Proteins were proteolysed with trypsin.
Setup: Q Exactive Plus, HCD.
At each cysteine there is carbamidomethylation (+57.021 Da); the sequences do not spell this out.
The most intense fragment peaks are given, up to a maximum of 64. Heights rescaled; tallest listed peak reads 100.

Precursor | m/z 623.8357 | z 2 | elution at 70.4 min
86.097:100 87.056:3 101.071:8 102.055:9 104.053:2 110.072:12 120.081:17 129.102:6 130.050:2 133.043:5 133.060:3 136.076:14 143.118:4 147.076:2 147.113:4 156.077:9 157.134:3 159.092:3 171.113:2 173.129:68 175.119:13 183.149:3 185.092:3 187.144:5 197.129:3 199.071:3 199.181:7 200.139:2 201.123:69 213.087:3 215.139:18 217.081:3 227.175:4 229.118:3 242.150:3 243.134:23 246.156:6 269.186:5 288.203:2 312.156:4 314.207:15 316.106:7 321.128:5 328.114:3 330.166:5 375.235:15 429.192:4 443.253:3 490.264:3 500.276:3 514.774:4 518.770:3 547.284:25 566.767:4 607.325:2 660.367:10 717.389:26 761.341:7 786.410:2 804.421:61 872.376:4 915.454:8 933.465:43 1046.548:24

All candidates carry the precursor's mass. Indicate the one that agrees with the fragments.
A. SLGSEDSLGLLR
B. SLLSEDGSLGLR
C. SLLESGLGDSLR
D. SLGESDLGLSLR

Answer: C

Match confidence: 0.99
Interpreted peaks: 86.097 [imm L/I] | 102.055 [imm E] | 143.118 [int(GL-CO)] | 171.113 [int(GL)] | 173.129 [a2+] | 175.119 [y1+] | 199.071 [int(ES-H2O)] | 199.181 [int(LL-CO)] | 201.123 [b2+] | 215.139 [int(LE-CO)] | 217.081 [int(ES)] | 227.175 [int(LL)] | 243.134 [int(LE)] | 288.203 [y2+] | 312.156 [int(LES-H2O)] | 314.207 [b3+] | 330.166 [int(LES)] | 375.235 [y3+] | 443.253 [b4+] | 490.264 [y4+] | 514.774 [y10-H2O++] | 547.284 [y5+] | 660.367 [y6+] | 717.389 [y7+] | 786.410 [y8-H2O+] | 804.421 [y8+] | 915.454 [y9-H2O+] | 933.465 [y9+] | 1046.548 [y10+]